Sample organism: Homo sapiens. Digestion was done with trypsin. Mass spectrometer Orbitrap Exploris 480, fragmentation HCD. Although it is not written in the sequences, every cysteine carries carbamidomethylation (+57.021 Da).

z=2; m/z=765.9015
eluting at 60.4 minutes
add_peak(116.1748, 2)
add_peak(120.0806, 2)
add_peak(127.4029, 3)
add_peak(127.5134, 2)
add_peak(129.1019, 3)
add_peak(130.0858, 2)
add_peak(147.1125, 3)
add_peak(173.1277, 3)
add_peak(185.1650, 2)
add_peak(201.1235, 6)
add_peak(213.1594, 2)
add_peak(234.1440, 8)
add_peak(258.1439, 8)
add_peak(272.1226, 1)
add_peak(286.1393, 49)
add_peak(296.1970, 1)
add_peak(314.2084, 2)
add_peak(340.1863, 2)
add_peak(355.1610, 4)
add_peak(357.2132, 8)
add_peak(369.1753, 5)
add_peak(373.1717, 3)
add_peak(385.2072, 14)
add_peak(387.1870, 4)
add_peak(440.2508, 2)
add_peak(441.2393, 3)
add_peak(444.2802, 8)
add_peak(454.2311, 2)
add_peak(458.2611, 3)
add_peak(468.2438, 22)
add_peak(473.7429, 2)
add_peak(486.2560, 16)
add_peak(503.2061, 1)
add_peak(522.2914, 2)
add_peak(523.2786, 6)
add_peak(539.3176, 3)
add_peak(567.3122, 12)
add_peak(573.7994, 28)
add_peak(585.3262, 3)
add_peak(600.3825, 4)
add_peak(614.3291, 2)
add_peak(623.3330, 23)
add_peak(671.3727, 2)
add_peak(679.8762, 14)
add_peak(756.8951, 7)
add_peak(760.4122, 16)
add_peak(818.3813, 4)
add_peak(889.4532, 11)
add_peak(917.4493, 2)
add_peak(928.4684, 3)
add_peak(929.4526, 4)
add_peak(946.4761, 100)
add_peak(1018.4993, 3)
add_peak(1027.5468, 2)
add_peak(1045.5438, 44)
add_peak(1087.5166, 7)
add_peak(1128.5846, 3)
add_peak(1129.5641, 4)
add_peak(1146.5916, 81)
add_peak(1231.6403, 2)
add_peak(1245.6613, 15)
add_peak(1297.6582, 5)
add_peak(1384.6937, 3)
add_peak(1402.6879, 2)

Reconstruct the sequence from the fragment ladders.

The 2+ precursor at m/z 765.9015 corresponds to a neutral mass of 1529.788 Da.

y series read C-terminus first; origin at water plus a proton (19.018):
y1 147.1125: +128.0947 = K
y2 234.1440: +87.0315 = S
y4 444.2802: +210.1362 = possibly L/I + P
y5 600.3825: +156.1023 = R
y6 760.4122: +160.0297 = C(+57.02)
y7 889.4532: +129.0410 = E
y8 946.4761: +57.0229 = G
y9 1045.5438: +99.0677 = V
y10 1146.5916: +101.0478 = T
y11 1245.6613: +99.0697 = V
MH+ exceeds the last y ion by 285.13, corresponding to possibly E + R, or V + W

In the b series, reading runs from the N-terminus and begins at a proton (1.007):
b 286.1393: +285.1320 = possibly E + R, or V + W
b 385.2072: +99.0679 = V
b 486.2560: +101.0488 = T
b 585.3262: +99.0702 = V
b 1087.5166: +502.1904 = an unread stretch
b 1297.6582: +210.1416 = possibly L/I + P
b 1384.6937: +87.0355 = S
(MH+ - H2O) less the final b ion: 128.09 = K

From these steps alone: <285.1320>VTVGECR<210.1416>SK.

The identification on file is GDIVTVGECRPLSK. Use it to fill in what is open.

Gap 285.1320 -> GDI (285.132)
Gap 210.1416 -> PL (210.137)
Calculated mass 1529.787 Da; observed 1529.788 Da.

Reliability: 0.99
Peak assignments: {"y1-H2O": 129.1019, "y1-NH3": 130.0858, "y1": 147.1125, "internal VT-CO": 173.1277, "internal IV-CO": 185.1650, "internal VT": 201.1235, "internal IV": 213.1594, "y2": 234.1440, "a3": 258.1439, "b3": 286.1393, "internal IVT-H2O": 296.1970, "internal IVT": 314.2084, "a4": 357.2132, "b4": 385.2072, "internal TVGE": 387.1870, "y4": 444.2802, "a5": 458.2611, "b5-H2O": 468.2438, "y8++": 473.7429, "b5": 486.2560, "internal GECR": 503.2061, "y9++": 523.2786, "b6-H2O": 567.3122, "y10++": 573.7994, "b6": 585.3262, "y5": 600.3825, "y11-H2O++": 614.3291, "y11++": 623.3330, "y12++": 679.8762, "precursor-H2O++": 756.8951, "y6": 760.4122, "y7": 889.4532, "y8-H2O": 928.4684, "y8-NH3": 929.4526, "y8": 946.4761, "y9": 1045.5438, "b10": 1087.5166, "y10-H2O": 1128.5846, "y10-NH3": 1129.5641, "y10": 1146.5916, "y11": 1245.6613, "b12": 1297.6582, "b13": 1384.6937}